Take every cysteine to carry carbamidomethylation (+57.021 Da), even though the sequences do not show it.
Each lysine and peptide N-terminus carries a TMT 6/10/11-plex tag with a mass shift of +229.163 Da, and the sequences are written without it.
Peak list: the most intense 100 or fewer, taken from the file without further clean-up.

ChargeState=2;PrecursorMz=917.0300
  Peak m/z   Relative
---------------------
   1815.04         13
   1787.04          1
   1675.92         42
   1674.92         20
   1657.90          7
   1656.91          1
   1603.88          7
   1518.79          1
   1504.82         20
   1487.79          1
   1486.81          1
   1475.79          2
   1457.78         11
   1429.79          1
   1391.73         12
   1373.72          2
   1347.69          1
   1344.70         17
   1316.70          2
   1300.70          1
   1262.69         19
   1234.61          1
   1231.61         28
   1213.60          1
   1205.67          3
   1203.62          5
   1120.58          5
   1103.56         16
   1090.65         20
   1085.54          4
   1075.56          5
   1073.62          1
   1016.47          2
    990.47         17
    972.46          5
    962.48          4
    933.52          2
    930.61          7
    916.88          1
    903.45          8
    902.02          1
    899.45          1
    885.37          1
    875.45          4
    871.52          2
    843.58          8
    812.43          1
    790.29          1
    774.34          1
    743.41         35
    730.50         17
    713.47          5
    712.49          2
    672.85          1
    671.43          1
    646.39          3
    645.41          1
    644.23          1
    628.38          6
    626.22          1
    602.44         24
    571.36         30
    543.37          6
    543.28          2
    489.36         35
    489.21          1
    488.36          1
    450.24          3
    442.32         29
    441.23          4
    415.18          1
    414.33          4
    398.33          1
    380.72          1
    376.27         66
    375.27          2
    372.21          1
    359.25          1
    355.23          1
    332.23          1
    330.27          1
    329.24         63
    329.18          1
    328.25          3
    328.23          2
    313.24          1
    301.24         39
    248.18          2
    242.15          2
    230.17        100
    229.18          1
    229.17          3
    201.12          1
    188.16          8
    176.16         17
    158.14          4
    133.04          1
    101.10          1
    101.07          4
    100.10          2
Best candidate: VLEGDCSLQLLK, confident, 99%
Modified residues: only the fixed ones
Molecular formula: C75[13C]8H143N17[15N]2O24S
Theoretical neutral mass: 1832.0483 Da
Bond coverage: 11 of 11
Protein: threonine--tRNA ligase (NEMVEDRAFT_v1g138104, A7SYN7)
Location: 51-62
Species: Nematostella vectensis
Neutral mass: 1832.045 Da
Annotation: Imm-Q at 101.07 | Imm-C(cam) at 133.04 | int. SL at 201.12 | intact tag at 230.17 | int. LQ at 242.15 | a1 at 301.24 | int. SLQ at 329.18 | b1 at 329.24 | int. LQL at 355.23 | y1-17 at 359.25 | y1 at 376.27 | a2 at 414.33 | int. LEGD at 415.18 | b2 at 442.32 | int. CSLQ at 489.21 | y2 at 489.36 | a3 at 543.37 | b3 at 571.36 | y3 at 602.44 | b4 at 628.38 | y4-18 at 712.49 | y4-17 at 713.47 | y4 at 730.50 | b5 at 743.41 | y5 at 843.58 | a6 at 875.45 | b6 at 903.45 | y6 at 930.61 | a7 at 962.48 | b7-18 at 972.46 | b7 at 990.47 | y7-17 at 1073.62 | a8 at 1075.56 | b8-18 at 1085.54 | y7 at 1090.65 | b8 at 1103.56 | a9 at 1203.62 | y8 at 1205.67 | b9-18 at 1213.60 | b9 at 1231.61 | y9 at 1262.69 | a10 at 1316.70 | b10 at 1344.70 | y10-18 at 1373.72 | y10 at 1391.73 | a11 at 1429.79 | b11 at 1457.78 | y11-18 at 1486.81 | y11-17 at 1487.79 | y11 at 1504.82

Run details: Sample from Nematostella vectensis. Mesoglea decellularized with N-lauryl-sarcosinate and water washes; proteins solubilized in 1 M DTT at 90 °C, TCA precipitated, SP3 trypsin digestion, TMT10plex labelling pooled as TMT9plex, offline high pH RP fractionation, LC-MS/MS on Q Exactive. Conditions of this sample: material: decellularized mesoglea (extracellular matrix). Enzyme used for proteolysis: trypsin. The measurements were made on Q Exactive.